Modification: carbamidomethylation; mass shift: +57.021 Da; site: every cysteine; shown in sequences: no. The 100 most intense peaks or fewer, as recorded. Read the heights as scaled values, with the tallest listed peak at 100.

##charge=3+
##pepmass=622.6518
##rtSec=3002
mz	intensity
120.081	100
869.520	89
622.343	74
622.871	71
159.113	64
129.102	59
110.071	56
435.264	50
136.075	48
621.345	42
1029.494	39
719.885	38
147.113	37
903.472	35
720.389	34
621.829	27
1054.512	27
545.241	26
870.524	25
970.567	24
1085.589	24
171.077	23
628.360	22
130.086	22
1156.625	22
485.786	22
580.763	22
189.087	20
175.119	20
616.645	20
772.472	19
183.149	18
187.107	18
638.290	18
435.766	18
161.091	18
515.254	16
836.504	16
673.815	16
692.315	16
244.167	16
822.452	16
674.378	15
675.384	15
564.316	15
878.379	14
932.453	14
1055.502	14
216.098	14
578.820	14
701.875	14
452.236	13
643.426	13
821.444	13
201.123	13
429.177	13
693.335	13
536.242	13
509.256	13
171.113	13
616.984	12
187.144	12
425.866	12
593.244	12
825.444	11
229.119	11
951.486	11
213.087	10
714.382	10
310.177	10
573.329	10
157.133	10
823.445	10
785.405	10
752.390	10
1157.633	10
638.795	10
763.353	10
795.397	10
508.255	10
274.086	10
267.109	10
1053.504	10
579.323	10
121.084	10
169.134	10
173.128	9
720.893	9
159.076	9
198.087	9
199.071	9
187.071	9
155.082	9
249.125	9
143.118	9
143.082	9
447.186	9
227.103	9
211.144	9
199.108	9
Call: QSFTM(+15.99)VADTPENLRLK (confidence 99%)
PTMs: oxidation on M5
Calculated monoisotopic mass: 1864.9353 Da
Bond coverage: 11 of 15
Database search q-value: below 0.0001
What each peak is:
120.081	imm. F
869.520	y7
129.102	y1-H2O
435.264	y7^2
147.113	y1
870.524	y7 13C
970.567	y8
1085.589	y9
628.360	y11^2
130.086	y1-NH3
1156.625	y10
485.786	y8^2
616.645	precursor-H2O^3
772.472	y6
435.766	y7^2 13C
692.315	b6-H2O
878.379	b8-H2O
216.098	b2
578.820	y10^2
701.875	y12^2
643.426	y5
616.984	precursor-H2O^3 13C
593.244	b5-H2O
752.390	y13^2
1157.633	y10 13C
763.353	b7-H2O
579.323	y10^2 13C
121.084	imm. F 13C
198.087	b2-H2O
199.071	b2-NH3
447.186	b4-NH3

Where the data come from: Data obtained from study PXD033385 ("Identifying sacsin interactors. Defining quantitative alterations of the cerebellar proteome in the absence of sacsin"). Species listed for the study: Homo sapiens and Mus musculus. The study asks what sacsin, the protein lost in the neurodegenerative ataxia ARSACS, does in neurons. Endogenous sacsin was immunoprecipitated from SH-SY5Y cells differentiated into neurons, with SACS knockout cells as the negative control, to find its interactors. Label-free proteomics compared cerebella of 5-month-old Sacs knockout and wild-type mice (3 each, each injected twice). Sample conditions: strain: C57BL/6; material: cerebellum; genotype: wild type; extract: whole tissue lysate (8 M urea); method: Orbitrap Exploris 480. The sample was digested using trypsin. Dissociation method: HCD.